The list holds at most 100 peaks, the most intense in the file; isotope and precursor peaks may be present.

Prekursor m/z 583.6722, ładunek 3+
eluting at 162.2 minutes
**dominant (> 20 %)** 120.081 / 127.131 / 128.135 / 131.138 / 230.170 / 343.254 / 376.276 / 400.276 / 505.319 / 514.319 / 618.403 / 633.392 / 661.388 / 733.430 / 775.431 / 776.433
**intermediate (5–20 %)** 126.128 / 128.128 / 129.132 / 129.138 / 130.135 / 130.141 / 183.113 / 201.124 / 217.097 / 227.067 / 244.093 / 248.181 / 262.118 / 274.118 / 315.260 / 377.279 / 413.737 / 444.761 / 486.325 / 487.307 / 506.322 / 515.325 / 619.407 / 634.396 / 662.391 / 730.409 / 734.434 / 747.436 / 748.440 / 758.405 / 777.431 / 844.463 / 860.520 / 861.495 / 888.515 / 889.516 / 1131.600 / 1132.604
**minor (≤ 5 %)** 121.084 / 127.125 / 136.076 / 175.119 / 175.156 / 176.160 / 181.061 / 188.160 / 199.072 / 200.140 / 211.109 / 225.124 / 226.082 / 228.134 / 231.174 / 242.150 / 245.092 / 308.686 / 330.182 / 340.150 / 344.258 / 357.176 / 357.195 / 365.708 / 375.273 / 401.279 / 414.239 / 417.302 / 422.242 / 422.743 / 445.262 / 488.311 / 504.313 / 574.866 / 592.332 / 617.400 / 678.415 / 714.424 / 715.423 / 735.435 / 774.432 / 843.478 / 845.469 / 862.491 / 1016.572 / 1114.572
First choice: (tmt)-LGNFNLQDIEK(tmt) (confident, 99%)
Calculated monoisotopic mass: 1747.9874 Da; Precursor mass error: +4.2 ppm; Explained intensity: 88%; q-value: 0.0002; Source protein: Terminal uridylyltransferase 7 (TUT7, Q5VYS8); Location: 494-504; Taxon: Homo sapiens
Peak labels:
376.276	y1+
505.319	y2+
618.403	y3+
733.430	y4+
861.495	y5+
343.254	b1+
400.276	b2+
514.319	b3+
661.388	b4+
775.431	b5+
888.515	b6+
1016.572	b7+
1131.600	b8+
487.307	y2-H2O+
715.423	y4-H2O+
843.478	y5-H2O+
844.463	y5-NH3+
422.242	y5-H2O++
758.405	b5-NH3+
1114.572	b8-NH3+
315.260	a1+
486.325	a3+
633.392	a4+
747.436	a5+
860.520	a6+
200.140	internal NL-CO
228.134	internal NL
242.150	internal LQ
244.093	internal QD
262.118	internal NF
357.176	internal LQD
120.081	imm(F)
230.170	intact tag
126.128	tag reporter
127.125	tag reporter
127.131	tag reporter
128.128	tag reporter
128.135	tag reporter
129.132	tag reporter
129.138	tag reporter
130.135	tag reporter
130.141	tag reporter
131.138	tag reporter
121.084	imm(F) isotope
231.174	intact tag isotope
344.258	b1+ isotope
377.279	y1+ isotope
401.279	b2+ isotope
422.743	y5-H2O++ isotope
488.311	y2-H2O+ isotope
506.322	y2+ isotope
515.325	b3+ isotope
619.407	y3+ isotope
634.396	a4+ isotope
662.391	b4+ isotope
734.434	y4+ isotope
735.435	y4+ 2nd isotope
748.440	a5+ isotope
776.433	b5+ isotope
777.431	b5+ 2nd isotope
845.469	y5-NH3+ isotope
862.491	y5+ isotope
889.516	b6+ isotope
1132.604	b8+ isotope

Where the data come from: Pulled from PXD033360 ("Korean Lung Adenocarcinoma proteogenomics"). The sample analysed here came from Homo sapiens. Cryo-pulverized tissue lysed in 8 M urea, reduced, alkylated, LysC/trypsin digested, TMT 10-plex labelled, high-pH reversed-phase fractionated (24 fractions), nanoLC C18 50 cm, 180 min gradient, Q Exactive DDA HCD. The sample: material: lung tissue; clinical group: never-smoker lung adenocarcinoma without EGFR or ALK alteration; extract: tryptic peptides, high-pH reversed-phase fraction, global proteome; fraction: 9. Enzyme: trypsin. MS2 spectra: HCD, acquired on Q Exactive.